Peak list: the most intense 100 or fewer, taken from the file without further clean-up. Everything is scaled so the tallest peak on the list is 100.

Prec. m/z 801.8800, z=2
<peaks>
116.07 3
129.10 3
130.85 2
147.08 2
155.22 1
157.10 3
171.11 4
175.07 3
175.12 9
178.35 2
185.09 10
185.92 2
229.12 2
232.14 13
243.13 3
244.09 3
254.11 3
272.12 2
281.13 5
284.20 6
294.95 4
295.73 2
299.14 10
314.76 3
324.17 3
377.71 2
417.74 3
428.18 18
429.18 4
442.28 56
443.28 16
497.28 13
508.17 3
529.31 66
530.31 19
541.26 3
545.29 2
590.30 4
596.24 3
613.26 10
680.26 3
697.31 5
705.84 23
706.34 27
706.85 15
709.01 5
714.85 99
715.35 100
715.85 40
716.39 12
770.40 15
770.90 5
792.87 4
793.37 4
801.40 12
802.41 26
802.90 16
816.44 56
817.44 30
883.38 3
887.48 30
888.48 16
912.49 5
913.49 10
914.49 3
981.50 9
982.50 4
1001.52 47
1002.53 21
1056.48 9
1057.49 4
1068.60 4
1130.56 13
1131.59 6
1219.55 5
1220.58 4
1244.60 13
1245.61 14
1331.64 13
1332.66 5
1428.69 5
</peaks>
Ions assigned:
y1 +R	175.12
y2 +G	232.14
y4 +PL	442.28
y5 +S	529.31
y7 +TW	816.44
y8 +A	887.48
y9 +N	1001.52
y10 +E	1130.56
y11 +N	1244.60
y12 +S	1331.64
y13 +P	1428.69
y13^2	714.85
b2 +SS	175.07
b3 +P	272.12
y13-H2O^2	705.84
b3-H2O	254.11
a2	147.08
precursor-H2O^2	792.87
precursor-NH3^2	793.37
int SP-CO	157.10
int LG	171.11
int SP	185.09
int NE	244.09
int PSN-H2O	281.13
int PSN	299.14
int PSNE	428.18
int NENA	429.18
int PSNENA	613.26
y4 13C	443.28
y5 13C	530.31
y13-H2O^2 13C	706.34
y13-H2O^2 13C2	706.85
y13^2 13C	715.35
y7 13C	817.44
y8 13C	888.48
y9 13C	1002.53
y11 13C	1245.61
Likeliest peptide: SSPSNENATWSPLGR, confident
Intensity explained: 74%; Bond coverage: 11 of 14; Stretches of unproven order: T9-W10, P12-L13

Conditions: The sample analysed here came from Homo sapiens. How were the ions fragmented? By HCD.